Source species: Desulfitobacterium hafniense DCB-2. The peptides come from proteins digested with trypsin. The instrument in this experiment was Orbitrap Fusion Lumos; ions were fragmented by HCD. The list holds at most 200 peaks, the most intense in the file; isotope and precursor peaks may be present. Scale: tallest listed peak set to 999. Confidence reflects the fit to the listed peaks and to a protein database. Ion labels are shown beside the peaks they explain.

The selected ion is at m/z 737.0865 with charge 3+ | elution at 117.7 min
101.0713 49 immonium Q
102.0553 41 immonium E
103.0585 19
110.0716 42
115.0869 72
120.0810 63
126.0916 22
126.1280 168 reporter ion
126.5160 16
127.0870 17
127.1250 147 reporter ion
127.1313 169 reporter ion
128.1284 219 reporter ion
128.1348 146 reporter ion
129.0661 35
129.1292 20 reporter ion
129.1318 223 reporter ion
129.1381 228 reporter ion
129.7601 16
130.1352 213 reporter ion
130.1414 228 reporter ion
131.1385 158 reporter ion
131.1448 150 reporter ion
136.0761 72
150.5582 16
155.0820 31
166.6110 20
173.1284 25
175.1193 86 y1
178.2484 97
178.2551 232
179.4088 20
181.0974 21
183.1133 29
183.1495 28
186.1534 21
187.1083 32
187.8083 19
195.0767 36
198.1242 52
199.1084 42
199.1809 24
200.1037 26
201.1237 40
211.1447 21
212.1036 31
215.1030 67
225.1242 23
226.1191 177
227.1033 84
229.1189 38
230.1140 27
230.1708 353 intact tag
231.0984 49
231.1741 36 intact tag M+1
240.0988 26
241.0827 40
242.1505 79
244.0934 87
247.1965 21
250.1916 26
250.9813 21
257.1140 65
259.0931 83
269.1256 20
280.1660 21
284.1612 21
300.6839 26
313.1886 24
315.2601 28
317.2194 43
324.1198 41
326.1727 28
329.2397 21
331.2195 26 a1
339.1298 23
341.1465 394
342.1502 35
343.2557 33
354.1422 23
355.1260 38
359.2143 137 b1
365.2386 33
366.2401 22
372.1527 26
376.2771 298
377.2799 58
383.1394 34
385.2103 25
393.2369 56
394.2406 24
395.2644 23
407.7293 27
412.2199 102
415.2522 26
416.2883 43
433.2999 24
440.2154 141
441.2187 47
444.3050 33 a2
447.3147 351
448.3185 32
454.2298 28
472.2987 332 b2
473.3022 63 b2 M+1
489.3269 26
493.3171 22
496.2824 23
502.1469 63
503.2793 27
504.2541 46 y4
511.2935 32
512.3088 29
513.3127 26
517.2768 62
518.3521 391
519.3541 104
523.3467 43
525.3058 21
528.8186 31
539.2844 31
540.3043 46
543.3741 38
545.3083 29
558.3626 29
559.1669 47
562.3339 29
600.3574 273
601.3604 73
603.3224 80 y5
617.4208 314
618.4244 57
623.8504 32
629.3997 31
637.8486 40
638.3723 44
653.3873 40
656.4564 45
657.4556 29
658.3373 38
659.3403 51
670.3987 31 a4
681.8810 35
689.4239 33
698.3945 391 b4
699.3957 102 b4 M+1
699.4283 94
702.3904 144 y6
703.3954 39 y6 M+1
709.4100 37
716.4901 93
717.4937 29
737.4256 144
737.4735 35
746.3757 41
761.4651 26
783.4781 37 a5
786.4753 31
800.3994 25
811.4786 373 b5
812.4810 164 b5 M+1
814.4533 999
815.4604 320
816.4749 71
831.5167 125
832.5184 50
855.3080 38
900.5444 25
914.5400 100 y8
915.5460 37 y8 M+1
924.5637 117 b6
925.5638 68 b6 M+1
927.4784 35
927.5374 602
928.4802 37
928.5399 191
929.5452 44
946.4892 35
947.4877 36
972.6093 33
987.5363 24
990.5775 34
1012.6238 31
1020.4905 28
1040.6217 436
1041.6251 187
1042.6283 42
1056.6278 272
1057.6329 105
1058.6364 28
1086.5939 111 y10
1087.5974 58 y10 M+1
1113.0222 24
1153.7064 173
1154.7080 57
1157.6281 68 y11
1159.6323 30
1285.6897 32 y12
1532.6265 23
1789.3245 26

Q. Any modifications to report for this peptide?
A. Yes, the following: a TMT 6/10/11-plex tag on the N-terminus.

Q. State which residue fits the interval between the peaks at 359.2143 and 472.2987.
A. Spacing 113.0844 -> leucine or isoleucine (L/I), residue mass 113.0841.

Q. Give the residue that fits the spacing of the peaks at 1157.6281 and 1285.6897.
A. Spacing 128.0616 -> glutamine (Q), residue mass 128.0586.

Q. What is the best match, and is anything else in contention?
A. [TMT6plex]-ELPELLQAGDVLVVNNTR
Confidence: very high, 99%

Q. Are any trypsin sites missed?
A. Zero missed sites.

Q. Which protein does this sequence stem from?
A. S-adenosylmethionine:tRNA ribosyltransferase-isomerase (queA, B8FQV3), residues 45 to 62.

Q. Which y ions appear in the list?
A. y1, y4, y5, y6, y8, y10, y11 and y12.

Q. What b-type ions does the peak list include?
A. b1, b2, b4, b5 and b6.